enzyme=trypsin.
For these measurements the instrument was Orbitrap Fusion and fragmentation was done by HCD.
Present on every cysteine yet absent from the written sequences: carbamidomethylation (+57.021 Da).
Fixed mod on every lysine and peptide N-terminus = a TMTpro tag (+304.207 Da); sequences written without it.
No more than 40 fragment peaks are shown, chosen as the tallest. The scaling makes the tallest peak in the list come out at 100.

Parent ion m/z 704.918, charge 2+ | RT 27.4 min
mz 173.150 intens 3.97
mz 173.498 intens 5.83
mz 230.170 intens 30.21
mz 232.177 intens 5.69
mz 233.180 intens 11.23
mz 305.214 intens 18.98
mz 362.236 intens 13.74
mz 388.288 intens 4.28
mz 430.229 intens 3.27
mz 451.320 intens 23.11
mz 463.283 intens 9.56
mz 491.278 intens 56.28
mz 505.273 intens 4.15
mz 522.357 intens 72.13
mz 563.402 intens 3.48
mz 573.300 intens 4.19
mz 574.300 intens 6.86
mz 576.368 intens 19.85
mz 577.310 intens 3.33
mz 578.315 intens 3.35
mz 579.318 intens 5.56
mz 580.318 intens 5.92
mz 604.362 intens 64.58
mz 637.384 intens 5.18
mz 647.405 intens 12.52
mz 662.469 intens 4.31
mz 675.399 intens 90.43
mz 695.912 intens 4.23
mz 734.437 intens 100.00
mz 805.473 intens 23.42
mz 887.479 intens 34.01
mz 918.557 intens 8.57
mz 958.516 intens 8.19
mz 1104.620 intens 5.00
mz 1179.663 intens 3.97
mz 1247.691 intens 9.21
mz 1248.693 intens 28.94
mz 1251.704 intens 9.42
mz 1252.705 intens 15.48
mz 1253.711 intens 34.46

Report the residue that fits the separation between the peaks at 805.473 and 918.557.
A gap of 113.084 fits leucine or isoleucine (L/I), residue mass 113.084.

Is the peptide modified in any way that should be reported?
No, there is none to report.

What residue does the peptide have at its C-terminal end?
That is lysine (K).

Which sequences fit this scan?
GELAPDAK (0.99)

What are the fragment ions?
305.21  cleaved tag
362.24  b1
451.32  y1
463.28  a2
491.28  b2
522.36  y2
576.37  a3
604.36  b3
637.38  y3
647.41  a4
675.40  b4
695.91  parent-H2O^2
734.44  y4
805.47  y5
887.48  b6
918.56  y6
958.52  b7

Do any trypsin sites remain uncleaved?
Missed cleavages: none.